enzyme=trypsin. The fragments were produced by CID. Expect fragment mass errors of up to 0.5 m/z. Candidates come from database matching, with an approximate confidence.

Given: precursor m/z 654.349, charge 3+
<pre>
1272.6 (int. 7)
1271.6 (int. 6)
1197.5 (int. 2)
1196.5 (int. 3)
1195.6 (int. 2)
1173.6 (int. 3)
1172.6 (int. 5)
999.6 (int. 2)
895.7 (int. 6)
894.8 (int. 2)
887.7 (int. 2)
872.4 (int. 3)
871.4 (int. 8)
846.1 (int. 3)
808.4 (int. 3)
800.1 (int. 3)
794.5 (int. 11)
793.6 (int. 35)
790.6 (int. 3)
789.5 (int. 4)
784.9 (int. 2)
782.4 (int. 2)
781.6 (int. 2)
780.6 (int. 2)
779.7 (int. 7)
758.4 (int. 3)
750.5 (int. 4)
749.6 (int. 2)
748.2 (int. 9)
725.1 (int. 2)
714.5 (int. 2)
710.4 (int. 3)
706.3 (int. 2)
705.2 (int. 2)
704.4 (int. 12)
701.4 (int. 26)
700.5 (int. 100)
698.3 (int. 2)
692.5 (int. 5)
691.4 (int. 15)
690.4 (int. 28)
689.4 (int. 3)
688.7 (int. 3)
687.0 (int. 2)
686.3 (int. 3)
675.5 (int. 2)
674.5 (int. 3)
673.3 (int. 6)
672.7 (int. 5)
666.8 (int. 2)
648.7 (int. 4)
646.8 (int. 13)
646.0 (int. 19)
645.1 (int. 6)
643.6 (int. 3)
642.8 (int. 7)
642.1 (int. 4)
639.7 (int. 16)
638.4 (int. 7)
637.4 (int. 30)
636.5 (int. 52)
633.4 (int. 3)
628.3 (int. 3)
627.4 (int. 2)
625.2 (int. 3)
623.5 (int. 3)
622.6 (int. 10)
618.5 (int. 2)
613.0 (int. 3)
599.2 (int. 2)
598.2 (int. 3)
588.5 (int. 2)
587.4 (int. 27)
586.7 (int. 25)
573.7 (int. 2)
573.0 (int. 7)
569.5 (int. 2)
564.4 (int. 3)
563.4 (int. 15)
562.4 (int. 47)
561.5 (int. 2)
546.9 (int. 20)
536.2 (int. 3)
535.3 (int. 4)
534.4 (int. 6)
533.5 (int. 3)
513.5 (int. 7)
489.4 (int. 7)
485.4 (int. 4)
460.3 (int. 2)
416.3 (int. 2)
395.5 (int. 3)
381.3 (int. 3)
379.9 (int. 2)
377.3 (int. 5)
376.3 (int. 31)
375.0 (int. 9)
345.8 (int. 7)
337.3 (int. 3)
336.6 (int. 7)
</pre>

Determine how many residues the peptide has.
11 residues in total.

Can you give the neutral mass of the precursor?
The calculation (m/z − 1.00728) × 3 returns 1960.025 Da.

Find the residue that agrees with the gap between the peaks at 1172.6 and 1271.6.
The residue matching the gap of 99.0 is valine (V), residue mass 99.1.

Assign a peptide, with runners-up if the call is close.
[TMT6plex]-HLWDEDFVQWK[TMT6plex]
Confidence in the match: confident, 99%

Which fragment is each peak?
376.3 = y1, 377.3 = y1 isotope, 562.4 = y2, 563.4 = y2 isotope, 586.7 = b7²⁺, 636.5 = b8²⁺, 639.7 = y8-H2O²⁺ or y8-NH3²⁺, 690.4 = y3, 691.4 = y3 isotope, 700.5 = b9²⁺, 789.5 = y4, 793.6 = b10²⁺, 1172.6 = b7, 1173.6 = b7 isotope, 1271.6 = b8

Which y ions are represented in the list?
y1, y2, y3 and y4.

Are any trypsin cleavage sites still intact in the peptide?
Missed sites: 0.